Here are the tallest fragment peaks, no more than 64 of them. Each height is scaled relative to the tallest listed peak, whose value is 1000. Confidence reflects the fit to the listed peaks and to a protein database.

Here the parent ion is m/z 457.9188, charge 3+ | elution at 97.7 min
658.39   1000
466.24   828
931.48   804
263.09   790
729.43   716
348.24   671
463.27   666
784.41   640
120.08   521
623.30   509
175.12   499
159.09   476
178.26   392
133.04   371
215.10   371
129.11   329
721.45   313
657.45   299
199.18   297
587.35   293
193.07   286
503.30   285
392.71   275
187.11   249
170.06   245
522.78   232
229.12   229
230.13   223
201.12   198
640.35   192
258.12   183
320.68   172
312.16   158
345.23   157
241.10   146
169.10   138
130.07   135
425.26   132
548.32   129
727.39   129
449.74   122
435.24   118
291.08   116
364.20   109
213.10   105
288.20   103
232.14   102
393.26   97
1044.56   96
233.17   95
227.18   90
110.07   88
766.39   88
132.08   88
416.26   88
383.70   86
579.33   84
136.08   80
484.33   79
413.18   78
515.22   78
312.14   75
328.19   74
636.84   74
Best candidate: VDLIFGSHSQLR, probability 99%
PTMs: none
Precursor mass error: +2.9 ppm
Protein match: Catalase-peroxidase (katG, Q2JZT8)
Location: 682-693
Species: Rhizobium etli
Stretches of unproven order: none
Assigned peaks: 110.07 is imm H, 120.08 is imm F, 175.12 is y(1), 187.11 is a(2), 215.10 is b(2), 288.20 is y(2), 320.68 is y(5)^2, 328.19 is b(3), 364.20 is y(6)^2, 383.70 is y(7)-H2O^2, 392.71 is y(7)^2, 416.26 is y(3), 466.24 is y(8)^2, 503.30 is y(4), 522.78 is y(9)^2, 579.33 is y(10)^2, 636.84 is y(11)^2, 640.35 is y(5), 727.39 is y(6), 766.39 is y(7)-H2O, 784.41 is y(7), 931.48 is y(8), 1044.56 is y(9)
Probable second peptide in the scan: WAAELIGR, charge 2, m/z 458.26; its peaks: 232.14 is y(2), 258.12 is b(2), 345.23 is y(3), 587.35 is y(5), 658.39 is y(6), 729.43 is y(7)

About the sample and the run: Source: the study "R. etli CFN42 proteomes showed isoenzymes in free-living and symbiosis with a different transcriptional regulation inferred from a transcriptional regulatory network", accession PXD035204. The biological material was derived from Rhizobium etli CFN 42. Conditions of this sample: strain: CFN42; material: bacteroids from root nodules; setting: symbiosis with Phaseolus vulgaris; time: 18 days post-inoculation. Cleavage enzyme: trypsin. Precursors were fragmented using HCD; instrument: LTQ.